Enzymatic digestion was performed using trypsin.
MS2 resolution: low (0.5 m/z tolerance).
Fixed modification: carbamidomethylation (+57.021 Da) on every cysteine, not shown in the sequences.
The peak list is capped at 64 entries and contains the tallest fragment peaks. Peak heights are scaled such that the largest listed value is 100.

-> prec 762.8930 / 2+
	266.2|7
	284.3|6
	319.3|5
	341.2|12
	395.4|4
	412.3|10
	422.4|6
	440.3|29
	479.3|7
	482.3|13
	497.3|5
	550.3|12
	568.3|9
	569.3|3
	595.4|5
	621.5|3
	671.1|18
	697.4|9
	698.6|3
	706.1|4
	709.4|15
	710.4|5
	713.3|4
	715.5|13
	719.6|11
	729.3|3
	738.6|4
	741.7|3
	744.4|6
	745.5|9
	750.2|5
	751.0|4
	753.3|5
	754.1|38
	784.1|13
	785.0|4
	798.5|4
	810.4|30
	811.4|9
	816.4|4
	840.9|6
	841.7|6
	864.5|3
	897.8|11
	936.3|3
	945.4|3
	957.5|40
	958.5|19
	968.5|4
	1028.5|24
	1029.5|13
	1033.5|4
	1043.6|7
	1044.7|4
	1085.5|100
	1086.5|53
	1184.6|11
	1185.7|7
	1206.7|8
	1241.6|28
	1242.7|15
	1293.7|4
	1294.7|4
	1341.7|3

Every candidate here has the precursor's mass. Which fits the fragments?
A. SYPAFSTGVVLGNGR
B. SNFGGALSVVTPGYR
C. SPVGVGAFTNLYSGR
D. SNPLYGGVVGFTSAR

Answer: C
Matching the b and y ions to the spectrum gives 4 for A, 3 for B, 24 for C and 2 for D.

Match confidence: high, 99%
Annotated peaks:
ion	m/z
b3-H2O	266.2
y3	319.3
b4	341.2
a5	412.3
b5-H2O	422.4
b5	440.3
y4	482.3
b6	497.3
b7-H2O	550.3
b7	568.3
b7 isotope	569.3
y5	595.4
y12++	621.5
y13++	671.1
b8-H2O	697.4
b8-H2O isotope	698.6
y6	709.4
y6 isotope	710.4
b8	715.5
y14++	719.6
precursor-H2O++	754.1
b9-H2O	798.5
y7	810.4
y7 isotope	811.4
b9	816.4
y8	957.5
y8 isotope	958.5
y9	1028.5
y9 isotope	1029.5
b11	1043.6
b11 isotope	1044.7
y10	1085.5
y10 isotope	1086.5
y11	1184.6
y11 isotope	1185.7
b12	1206.7
y12	1241.6
y12 isotope	1242.7
b13	1293.7
b13 isotope	1294.7